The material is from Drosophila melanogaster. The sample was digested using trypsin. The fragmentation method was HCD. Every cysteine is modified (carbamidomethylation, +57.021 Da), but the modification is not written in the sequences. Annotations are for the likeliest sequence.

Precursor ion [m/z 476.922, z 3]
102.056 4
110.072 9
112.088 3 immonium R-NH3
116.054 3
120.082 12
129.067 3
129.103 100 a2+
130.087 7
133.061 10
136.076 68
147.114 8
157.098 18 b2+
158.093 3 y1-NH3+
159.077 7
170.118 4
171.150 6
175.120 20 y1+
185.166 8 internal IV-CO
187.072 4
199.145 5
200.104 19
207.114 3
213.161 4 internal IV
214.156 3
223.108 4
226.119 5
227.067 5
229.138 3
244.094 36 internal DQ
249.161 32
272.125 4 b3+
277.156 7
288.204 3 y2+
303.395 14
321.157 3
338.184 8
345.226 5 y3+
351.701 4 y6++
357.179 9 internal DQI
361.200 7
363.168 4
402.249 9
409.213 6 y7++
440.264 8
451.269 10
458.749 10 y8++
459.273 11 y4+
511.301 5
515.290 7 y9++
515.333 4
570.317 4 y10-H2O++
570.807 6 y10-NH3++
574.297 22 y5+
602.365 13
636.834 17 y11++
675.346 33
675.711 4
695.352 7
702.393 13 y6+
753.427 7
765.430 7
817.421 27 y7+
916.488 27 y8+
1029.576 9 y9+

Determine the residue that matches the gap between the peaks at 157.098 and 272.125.
A residue mass of 115.027, that of aspartate (D), matches the observed gap of 115.027.

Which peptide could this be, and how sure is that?
GVDQIVDKDNGIR
Estimated confidence: 0.99

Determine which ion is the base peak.
Peak m/z 129.103 -> a2+: the first 2 residues (GV), charge 1+, minus CO.